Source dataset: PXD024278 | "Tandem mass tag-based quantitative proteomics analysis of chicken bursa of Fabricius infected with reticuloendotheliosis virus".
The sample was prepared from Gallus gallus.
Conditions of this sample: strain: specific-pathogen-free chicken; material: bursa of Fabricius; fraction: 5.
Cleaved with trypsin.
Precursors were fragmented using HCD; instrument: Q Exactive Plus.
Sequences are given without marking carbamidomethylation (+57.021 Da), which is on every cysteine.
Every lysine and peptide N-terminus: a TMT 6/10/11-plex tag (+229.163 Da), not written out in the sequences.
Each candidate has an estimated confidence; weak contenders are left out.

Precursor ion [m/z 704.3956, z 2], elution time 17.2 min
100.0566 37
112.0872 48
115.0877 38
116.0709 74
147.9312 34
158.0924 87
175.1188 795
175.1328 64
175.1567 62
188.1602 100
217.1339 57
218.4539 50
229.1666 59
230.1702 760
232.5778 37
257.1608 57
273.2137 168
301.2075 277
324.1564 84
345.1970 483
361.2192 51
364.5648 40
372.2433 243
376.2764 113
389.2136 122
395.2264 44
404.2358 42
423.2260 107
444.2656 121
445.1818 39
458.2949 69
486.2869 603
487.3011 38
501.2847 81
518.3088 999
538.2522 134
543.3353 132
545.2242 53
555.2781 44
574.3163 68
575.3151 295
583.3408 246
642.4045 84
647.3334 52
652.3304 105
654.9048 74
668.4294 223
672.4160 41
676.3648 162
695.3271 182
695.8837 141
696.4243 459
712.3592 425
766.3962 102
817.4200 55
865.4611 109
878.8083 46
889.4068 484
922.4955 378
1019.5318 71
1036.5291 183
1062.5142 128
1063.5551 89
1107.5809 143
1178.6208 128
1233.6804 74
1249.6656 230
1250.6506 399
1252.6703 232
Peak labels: imm. R-NH3 = 112.09, y1-NH3 = 158.09, y1 = 175.12, whole tag = 230.17, a1 = 273.21, b1 = 301.21, internal PPE = 324.16, b2 = 372.24, y3 = 389.21, internal PPEV = 423.23, a3 = 458.29, b3 = 486.29, internal PPEVD = 538.25, b4 = 583.34, a5 = 668.43, y6-NH3 = 695.33, parent-NH3++ = 695.88, b5 = 696.42, y6 = 712.36, y8 = 922.50, y9 = 1036.53, y10 = 1107.58, b10 = 1233.68
Proposed sequence: AANPIPPEVDR
Match probability: 99%
Other possibilities: nothing close
PTMs: only the fixed ones | Formula: C59[13C]4H103N16[15N]O19 | Calculated monoisotopic mass: 1406.7721 Da | Precursor mass error: +3.3 ppm | Share of listed intensity explained: 50% | Bond coverage: 7 of 10 | Taxon: Gallus gallus | Order not shown by the fragments: P6-E8, V9-D10